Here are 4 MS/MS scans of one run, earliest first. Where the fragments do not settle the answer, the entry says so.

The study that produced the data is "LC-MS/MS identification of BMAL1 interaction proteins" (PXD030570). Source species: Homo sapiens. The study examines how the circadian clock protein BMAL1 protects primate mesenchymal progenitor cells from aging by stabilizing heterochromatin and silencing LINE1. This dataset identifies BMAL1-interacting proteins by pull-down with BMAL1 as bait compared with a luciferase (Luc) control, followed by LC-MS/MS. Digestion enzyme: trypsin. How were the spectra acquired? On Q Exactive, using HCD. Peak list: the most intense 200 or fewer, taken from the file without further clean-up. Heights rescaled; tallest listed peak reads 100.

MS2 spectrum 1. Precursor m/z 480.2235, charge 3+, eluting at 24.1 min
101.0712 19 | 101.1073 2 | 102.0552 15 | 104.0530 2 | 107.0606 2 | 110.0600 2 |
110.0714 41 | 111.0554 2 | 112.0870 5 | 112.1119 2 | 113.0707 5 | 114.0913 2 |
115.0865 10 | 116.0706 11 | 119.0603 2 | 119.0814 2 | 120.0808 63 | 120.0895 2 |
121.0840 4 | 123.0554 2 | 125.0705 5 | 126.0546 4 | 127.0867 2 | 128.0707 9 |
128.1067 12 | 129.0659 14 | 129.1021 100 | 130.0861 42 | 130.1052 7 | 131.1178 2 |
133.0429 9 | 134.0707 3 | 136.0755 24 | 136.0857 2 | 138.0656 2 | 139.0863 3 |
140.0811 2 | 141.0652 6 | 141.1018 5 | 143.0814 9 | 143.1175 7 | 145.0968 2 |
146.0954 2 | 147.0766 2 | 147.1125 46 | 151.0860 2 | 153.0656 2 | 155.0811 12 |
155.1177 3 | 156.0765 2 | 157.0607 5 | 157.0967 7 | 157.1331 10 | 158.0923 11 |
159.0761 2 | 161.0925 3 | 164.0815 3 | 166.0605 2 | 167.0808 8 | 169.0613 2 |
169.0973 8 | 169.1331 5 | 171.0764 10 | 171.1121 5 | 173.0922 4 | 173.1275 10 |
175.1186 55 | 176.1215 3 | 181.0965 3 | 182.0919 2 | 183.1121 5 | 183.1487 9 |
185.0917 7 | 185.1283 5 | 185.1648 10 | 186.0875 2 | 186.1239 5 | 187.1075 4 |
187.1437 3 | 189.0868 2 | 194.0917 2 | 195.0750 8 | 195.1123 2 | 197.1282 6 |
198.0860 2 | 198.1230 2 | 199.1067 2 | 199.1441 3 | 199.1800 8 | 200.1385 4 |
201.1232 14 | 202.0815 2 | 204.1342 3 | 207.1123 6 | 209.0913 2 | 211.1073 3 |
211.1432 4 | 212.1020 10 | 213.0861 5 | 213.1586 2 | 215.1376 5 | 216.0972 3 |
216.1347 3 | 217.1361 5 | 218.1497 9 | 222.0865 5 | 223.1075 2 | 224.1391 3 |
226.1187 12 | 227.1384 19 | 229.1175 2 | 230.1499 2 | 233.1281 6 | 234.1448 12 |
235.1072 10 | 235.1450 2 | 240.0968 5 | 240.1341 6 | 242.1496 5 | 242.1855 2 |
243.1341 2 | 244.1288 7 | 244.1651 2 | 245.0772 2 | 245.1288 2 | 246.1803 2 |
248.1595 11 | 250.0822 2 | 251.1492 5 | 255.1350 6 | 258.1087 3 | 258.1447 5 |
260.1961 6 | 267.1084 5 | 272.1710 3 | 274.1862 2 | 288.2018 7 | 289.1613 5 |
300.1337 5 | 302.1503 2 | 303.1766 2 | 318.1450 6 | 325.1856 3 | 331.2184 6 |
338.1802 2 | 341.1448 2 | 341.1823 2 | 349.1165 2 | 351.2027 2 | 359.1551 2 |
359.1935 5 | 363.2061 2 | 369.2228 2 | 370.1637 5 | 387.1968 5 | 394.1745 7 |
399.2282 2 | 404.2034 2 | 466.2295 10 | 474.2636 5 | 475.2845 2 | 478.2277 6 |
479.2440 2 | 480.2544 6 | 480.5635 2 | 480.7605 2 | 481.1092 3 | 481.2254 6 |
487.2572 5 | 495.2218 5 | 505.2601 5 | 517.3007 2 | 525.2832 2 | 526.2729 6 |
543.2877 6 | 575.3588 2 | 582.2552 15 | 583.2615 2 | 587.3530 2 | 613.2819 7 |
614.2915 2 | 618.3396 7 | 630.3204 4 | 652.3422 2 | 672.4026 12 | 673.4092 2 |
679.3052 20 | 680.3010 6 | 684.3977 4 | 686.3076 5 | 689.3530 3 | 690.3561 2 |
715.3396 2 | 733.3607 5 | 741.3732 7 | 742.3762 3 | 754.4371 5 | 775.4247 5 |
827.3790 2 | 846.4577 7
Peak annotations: 147.11 is y1, 234.14 is y2, 394.17 is y3, 495.22 is y4, 582.26 is y5, 679.31 is y6, 255.14 is b2, 370.16 is b3, 613.28 is b5, 129.10 is y1-H2O, 130.09 is y1-NH3, 216.13 is y2-H2O, 227.14 is a2, 349.12 is internal-STC[Carbamidomethyl], 359.16 is internal-DKD, 101.11 is imm K, 102.06 is imm E, 120.08 is imm F, 133.04 is imm C(cam), 121.08 is imm F isotope, 130.11 is y1-H2O isotope, 583.26 is y5 isotope
Likeliest peptide: [Delta:H(2)C(2)]-VEDKDFPSTC[Carbamidomethyl]SK
Assignment confidence: highly likely
Theoretical neutral mass: 1437.6446 Da
Bonds covered: 9 of 11
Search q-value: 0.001
Residues the ladder does not order: V1-E2, K4-D5

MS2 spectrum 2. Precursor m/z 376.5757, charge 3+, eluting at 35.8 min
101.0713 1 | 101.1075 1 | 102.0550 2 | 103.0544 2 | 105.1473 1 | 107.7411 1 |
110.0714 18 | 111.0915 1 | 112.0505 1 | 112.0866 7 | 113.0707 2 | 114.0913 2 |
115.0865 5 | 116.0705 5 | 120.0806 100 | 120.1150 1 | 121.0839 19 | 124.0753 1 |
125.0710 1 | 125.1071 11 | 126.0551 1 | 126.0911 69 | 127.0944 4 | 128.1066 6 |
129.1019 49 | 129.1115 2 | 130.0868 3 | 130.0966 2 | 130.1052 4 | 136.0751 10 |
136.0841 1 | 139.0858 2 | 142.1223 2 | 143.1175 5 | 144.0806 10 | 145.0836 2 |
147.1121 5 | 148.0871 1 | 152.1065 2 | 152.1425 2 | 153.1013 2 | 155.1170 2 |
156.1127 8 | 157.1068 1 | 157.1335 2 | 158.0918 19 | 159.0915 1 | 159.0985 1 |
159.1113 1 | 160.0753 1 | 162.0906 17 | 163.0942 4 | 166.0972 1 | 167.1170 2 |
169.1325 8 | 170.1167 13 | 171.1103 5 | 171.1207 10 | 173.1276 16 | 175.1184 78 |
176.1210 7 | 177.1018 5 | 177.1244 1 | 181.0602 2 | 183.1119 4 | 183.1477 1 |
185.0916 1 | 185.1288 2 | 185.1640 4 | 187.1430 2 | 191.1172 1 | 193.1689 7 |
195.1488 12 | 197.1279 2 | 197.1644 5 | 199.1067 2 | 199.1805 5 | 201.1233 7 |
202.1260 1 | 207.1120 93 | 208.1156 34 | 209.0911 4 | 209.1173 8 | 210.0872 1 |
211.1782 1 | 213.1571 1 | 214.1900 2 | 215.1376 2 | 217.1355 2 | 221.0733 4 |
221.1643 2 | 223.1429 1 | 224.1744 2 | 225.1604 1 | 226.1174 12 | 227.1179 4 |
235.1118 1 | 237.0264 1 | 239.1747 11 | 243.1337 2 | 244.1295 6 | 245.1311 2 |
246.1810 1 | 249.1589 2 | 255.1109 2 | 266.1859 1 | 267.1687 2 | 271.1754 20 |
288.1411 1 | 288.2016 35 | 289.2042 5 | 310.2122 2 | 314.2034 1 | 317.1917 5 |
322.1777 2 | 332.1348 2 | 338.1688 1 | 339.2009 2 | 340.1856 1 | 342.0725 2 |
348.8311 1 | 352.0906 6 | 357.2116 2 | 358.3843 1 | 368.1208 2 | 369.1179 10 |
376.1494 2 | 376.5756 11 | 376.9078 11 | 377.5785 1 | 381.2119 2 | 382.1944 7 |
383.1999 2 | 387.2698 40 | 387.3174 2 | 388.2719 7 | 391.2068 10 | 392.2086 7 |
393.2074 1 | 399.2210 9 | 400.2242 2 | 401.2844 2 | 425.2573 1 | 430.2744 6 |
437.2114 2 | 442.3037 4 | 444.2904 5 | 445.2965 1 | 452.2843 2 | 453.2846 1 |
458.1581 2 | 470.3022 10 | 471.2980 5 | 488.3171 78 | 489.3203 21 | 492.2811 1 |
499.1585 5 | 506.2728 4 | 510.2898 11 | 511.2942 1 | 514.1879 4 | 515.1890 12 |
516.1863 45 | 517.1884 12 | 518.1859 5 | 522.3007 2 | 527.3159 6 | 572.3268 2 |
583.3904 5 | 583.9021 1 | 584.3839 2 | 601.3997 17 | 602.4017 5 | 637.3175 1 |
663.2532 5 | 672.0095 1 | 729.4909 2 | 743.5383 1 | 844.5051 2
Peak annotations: 175.12 is y1, 288.20 is y2, 387.27 is y3, 488.32 is y4, 601.40 is y5, 729.49 is y6, 171.11 is b1, 399.22 is b3, 527.32 is b4, 157.11 is y1-H2O, 158.09 is y1-NH3, 271.18 is y2-NH3, 470.30 is y4-H2O, 583.39 is y5-H2O, 266.19 is b2-H2O, 267.17 is b2-NH3, 381.21 is b3-H2O, 382.19 is b3-NH3, 510.29 is b4-NH3, 143.12 is a1, 376.58 is prec 3+, 314.20 is internal-LTV, 357.21 is internal-LDK, 101.11 is imm K, 112.09 is imm R-NH3, 129.11 is imm R, 176.12 is y1 isotope, 177.12 is y1 2nd isotope, 289.20 is y2 isotope, 376.91 is prec 3+ isotope, 383.20 is b3-NH3 isotope, 388.27 is y3 isotope, 400.22 is b3 isotope, 489.32 is y4 isotope, 511.29 is b4-NH3 isotope, 602.40 is y5 isotope
Likeliest peptide: [Acetyl]-KLDKLTVLR
Assignment confidence: more likely than not
Runners-up: KLDK[Acetyl]LTVLR [less likely]

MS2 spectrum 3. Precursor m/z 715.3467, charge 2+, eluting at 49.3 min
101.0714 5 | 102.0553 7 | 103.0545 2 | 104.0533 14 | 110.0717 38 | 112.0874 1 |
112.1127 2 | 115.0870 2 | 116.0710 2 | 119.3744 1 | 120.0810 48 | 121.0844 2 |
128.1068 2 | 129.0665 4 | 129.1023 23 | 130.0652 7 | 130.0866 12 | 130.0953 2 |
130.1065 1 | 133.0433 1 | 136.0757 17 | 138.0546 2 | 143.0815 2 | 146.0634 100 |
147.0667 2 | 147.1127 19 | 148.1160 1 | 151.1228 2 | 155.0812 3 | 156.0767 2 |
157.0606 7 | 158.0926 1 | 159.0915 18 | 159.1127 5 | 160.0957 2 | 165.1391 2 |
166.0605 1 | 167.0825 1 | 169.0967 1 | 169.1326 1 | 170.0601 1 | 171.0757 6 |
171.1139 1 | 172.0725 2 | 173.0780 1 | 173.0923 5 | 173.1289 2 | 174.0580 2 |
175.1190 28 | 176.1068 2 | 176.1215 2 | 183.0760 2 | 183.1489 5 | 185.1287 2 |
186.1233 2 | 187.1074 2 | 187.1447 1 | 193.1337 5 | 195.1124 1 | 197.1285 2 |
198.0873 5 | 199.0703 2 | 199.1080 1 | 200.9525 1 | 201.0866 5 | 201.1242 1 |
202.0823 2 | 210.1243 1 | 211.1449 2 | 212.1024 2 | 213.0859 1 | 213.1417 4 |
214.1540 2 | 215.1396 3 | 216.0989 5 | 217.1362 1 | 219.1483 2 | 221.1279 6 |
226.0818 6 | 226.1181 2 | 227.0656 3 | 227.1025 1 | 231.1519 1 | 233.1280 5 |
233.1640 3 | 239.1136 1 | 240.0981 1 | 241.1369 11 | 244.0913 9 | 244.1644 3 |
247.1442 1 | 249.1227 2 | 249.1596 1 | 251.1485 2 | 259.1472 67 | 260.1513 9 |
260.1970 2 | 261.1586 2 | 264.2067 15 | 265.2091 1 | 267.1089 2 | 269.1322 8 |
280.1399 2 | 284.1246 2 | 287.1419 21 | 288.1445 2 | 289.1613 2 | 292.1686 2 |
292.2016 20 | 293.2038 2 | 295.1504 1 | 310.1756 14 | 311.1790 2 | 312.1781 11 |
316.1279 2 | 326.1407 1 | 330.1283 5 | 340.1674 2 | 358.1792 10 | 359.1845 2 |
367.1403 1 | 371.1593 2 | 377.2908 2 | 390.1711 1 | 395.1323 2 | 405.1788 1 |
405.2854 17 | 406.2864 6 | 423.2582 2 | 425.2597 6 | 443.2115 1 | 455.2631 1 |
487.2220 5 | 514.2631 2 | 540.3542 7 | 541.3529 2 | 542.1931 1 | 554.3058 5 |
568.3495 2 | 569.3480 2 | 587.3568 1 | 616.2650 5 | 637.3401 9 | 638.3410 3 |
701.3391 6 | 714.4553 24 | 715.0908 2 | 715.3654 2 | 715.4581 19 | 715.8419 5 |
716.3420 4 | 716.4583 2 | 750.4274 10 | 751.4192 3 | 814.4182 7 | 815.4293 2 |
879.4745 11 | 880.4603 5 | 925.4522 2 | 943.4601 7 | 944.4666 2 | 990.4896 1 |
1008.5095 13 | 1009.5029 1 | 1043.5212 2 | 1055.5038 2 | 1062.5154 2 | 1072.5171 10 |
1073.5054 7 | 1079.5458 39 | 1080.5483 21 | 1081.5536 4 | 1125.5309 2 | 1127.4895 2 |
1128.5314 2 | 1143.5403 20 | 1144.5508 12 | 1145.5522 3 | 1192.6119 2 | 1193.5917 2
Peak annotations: 175.12 is y1, 312.18 is y2, 425.26 is y3, 554.31 is y4, 701.34 is y5, 814.42 is y6, 943.46 is y7, 1072.52 is y8, 1143.54 is y9, 174.06 is b1, 287.14 is b2, 358.18 is b3, 487.22 is b4, 616.27 is b5, 158.09 is y1-NH3, 295.15 is y2-NH3, 637.34 is y5-CH4SO, 750.43 is y6-CH4SO, 925.45 is y7-H2O, 1008.51 is y8-CH4SO, 1079.55 is y9-CH4SO, 1125.53 is y9-H2O, 269.13 is b2-H2O, 340.17 is b3-H2O, 146.06 is a1, 259.15 is a2, 173.09 is internal-AE-CO, 183.08 is internal-AE-H2O, 185.13 is internal-IA, 201.09 is internal-AE, 251.15 is internal-IH, 330.13 is internal-AEE, 390.17 is internal-EIM[Oxidation], 443.21 is internal-IAEE, 102.06 is imm E, 104.05 is imm M, 110.07 is imm H, 112.09 is imm R-NH3, 147.07 is a1 isotope, 176.12 is y1 isotope, 260.15 is a2 isotope, 288.14 is b2 isotope, 359.18 is b3 isotope, 638.34 is y5-CH4SO isotope, 944.47 is y7 isotope, 1080.55 is y9-CH4SO isotope, 1081.55 is y9-CH4SO 2nd isotope, 1144.55 is y9 isotope, 1145.55 is y9 2nd isotope
Likeliest peptide: [Acetyl]-MIAEEIM[Oxidation]EIHR
Assignment confidence: more likely than not

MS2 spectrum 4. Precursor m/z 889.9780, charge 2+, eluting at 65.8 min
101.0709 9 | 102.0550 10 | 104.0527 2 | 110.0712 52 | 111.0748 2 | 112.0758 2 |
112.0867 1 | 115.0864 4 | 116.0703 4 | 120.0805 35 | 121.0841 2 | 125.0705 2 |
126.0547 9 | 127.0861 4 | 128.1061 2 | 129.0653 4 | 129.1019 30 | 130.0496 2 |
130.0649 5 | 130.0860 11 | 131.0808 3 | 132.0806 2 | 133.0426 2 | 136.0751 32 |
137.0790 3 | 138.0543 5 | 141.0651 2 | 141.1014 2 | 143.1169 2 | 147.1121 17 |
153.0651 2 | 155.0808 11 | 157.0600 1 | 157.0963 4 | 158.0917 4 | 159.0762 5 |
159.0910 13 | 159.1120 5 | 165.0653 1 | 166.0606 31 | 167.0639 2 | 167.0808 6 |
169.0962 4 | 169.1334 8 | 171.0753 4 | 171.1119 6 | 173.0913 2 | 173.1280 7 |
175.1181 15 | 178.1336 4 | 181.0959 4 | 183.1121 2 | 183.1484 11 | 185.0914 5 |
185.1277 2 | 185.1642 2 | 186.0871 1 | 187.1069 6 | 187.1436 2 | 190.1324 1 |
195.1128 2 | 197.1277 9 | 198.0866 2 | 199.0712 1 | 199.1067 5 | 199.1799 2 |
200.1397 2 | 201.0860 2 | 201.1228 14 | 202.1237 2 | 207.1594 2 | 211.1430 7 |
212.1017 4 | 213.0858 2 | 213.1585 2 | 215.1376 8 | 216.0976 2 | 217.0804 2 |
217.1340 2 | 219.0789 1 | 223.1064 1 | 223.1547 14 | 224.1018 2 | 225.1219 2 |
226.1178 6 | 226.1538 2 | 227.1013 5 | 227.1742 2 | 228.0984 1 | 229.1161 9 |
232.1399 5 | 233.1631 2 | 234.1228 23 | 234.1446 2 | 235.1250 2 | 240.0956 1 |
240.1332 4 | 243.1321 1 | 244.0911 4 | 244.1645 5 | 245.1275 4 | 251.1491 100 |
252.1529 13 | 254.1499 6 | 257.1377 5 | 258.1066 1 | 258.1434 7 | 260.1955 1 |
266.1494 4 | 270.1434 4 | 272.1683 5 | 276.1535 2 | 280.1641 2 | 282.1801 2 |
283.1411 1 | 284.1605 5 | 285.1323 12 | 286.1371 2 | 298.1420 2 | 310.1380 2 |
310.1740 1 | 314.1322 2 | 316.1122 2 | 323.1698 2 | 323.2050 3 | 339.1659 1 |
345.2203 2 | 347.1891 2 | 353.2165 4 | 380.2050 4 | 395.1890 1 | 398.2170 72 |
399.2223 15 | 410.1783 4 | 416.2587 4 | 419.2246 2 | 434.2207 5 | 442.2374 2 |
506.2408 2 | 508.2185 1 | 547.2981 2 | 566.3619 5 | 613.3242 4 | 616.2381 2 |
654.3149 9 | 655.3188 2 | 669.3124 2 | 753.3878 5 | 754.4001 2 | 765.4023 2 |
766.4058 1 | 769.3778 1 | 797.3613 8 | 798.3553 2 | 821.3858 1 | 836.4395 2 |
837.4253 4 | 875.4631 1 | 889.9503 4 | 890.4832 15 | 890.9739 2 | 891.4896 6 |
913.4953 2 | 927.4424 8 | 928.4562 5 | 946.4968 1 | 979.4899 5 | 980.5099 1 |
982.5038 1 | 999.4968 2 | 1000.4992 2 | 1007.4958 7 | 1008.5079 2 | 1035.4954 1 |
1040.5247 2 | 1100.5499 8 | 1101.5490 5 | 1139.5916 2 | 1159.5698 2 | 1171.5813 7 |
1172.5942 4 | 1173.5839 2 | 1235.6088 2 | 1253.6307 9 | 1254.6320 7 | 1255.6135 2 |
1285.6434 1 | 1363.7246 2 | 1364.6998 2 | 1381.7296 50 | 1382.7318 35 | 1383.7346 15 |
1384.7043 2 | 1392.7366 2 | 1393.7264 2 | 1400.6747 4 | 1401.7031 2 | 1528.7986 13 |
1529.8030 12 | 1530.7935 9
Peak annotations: 147.11 is y1, 765.40 is y7, 836.44 is y8, 999.50 is y9, 1100.55 is y10, 1171.58 is y11, 1381.73 is y13, 1528.80 is y14, 251.15 is b2, 398.22 is b3, 129.10 is y1-H2O, 130.09 is y1-NH3, 1363.72 is y13-H2O, 1364.70 is y13-NH3, 380.21 is b3-H2O, 547.30 is b10-H2O 2+, 223.15 is a2, 131.08 is internal-SA-CO, 141.07 is internal-SA-H2O, 141.10 is internal-AP-CO, 155.08 is internal-AT-H2O, 159.08 is internal-SA, 169.10 is internal-AP, 169.13 is internal-PV-CO, 173.09 is internal-AT, 173.13 is internal-IS-CO, 183.11 is internal-IS-H2O, 183.15 is internal-PL-CO, 185.13 is internal-LA, 185.16 is internal-VI-CO, 197.13 is internal-PV, 201.12 is internal-IS, 211.14 is internal-PL, 213.16 is internal-VI, 217.13 is internal-FP-CO, 245.13 is internal-FP, 257.14 is internal-HF-CO, 282.18 is internal-PLA, 285.13 is internal-HF, 110.07 is imm H, 120.08 is imm F, 136.08 is imm Y, 111.07 is imm H isotope, 121.08 is imm F isotope, 137.08 is imm Y isotope, 202.12 is internal-IS isotope, 252.15 is b2 isotope, 286.14 is internal-HF isotope, 399.22 is b3 isotope, 766.41 is y7 isotope, 1000.50 is y9 isotope, 1101.55 is y10 isotope, 1172.59 is y11 isotope, 1382.73 is y13 isotope, 1383.73 is y13 2nd isotope, 1529.80 is y14 isotope, 1530.79 is y14 2nd isotope
Likeliest peptide: IHFPLATYAPVISAEK with a sodium ion in place of a proton (+21.982 Da); the site is not settled
Assignment confidence: about even